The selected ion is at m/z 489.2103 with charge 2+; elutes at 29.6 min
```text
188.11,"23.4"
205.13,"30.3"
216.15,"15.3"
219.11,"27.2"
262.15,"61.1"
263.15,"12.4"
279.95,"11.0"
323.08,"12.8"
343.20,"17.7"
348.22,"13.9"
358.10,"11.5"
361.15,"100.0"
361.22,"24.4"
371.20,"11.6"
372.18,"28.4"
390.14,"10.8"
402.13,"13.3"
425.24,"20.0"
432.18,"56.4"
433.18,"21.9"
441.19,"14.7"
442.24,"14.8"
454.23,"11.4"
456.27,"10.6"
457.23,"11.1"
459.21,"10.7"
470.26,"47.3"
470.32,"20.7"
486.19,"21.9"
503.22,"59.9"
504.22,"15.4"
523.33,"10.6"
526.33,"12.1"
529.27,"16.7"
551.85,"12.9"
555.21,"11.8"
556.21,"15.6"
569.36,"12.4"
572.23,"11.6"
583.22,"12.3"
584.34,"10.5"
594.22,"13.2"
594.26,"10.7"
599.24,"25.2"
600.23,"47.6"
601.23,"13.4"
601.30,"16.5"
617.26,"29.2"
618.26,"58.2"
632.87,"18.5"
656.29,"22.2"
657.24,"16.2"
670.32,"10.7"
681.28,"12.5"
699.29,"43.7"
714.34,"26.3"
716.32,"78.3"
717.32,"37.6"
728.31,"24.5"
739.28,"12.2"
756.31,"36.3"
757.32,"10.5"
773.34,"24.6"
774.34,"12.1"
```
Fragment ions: y1 at 205.13, y2 at 262.15, b4 at 432.18, b5 at 503.22, b7 at 716.32, b8 at 773.34, y5-NH3 at 529.27, y7-NH3 at 714.34, b5-NH3 at 486.19, b6-H2O at 599.24, b7-NH3 at 699.29, b8-NH3 at 756.31, a2 at 219.11, y3-H2O or b3-H2O at 343.20, b3 or y3 at 361.15, b6 or y6 at 617.26, b4 isotope at 433.18, b5 isotope at 504.22, b7 isotope at 717.32, b8-NH3 isotope at 757.32, b8 isotope at 774.34
Top candidate: DMNAANVGW
Confidence: 0.99
Chemical formula: C41H60N12O14S
Calculated mass: 976.4073 Da
Precursor mass error: -1.2 ppm
Share of listed intensity explained: 51%
Cleavages seen: 4 of 8
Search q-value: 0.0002
Order not shown by the fragments: D1-A4, N6-V7

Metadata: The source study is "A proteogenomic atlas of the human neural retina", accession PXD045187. Sampled organism(s): Homo sapiens. Proteogenomic atlas of the healthy human neural retina, combining long-read RNA sequencing, whole-genome sequencing and shotgun proteomics to find novel transcript and protein isoforms. Neural retina from three donors without visual impairment was digested with several proteases to maximise coverage and searched against a custom database of predicted novel open reading frames. The sample: material: neural retina; clinical group: healthy (no visual impairment). Protease used: chymotrypsin. The instrument in this experiment was timsTOF Pro 2. Fragment tolerance: 0.5 m/z.